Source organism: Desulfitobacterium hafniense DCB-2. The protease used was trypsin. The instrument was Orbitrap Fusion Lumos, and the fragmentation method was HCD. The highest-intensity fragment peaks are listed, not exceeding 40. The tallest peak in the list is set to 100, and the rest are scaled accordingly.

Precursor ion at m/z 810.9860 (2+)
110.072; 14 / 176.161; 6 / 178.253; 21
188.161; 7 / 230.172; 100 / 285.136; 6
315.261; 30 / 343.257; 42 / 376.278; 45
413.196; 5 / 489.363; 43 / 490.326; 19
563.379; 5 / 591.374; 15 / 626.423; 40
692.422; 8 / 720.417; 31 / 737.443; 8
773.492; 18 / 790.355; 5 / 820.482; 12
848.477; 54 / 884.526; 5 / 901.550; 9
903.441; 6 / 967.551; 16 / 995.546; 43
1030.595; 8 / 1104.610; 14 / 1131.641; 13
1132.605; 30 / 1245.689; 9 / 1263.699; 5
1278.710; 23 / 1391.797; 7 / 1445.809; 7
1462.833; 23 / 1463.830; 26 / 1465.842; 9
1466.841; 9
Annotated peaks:
m/z 376.278: y1 +K[TMT6plex]
m/z 489.363: y2 +L
m/z 626.423: y3 +H
m/z 773.492: y4 +F
m/z 901.550: y5 +Q
m/z 1030.595: y6 +E
m/z 1131.641: y7 +T
m/z 1278.710: y8 +F
m/z 343.257: b1 +[TMT6plex]-I
m/z 490.326: b2 +F
m/z 591.374: b3 +T
m/z 720.417: b4 +E
m/z 848.477: b5 +Q
m/z 995.546: b6 +F
m/z 1132.605: b7 +H
m/z 1245.689: b8 +L
m/z 884.526: y5-NH3
m/z 315.261: a1
m/z 563.379: a3
m/z 692.422: a4
m/z 820.482: a5
m/z 967.551: a6
m/z 1104.610: a7
m/z 285.136: FH internal
m/z 413.196: QFH internal
m/z 110.072: imm. H
m/z 230.172: cleaved tag
First choice: [TMT6plex]-IFTEQFHLK[TMT6plex] - firm, 99%
Bonds covered: 8 of 8; From protein: GMP synthase [glutamine-hydrolyzing] (guaA, B8FNW7); Residues the ladder does not order: none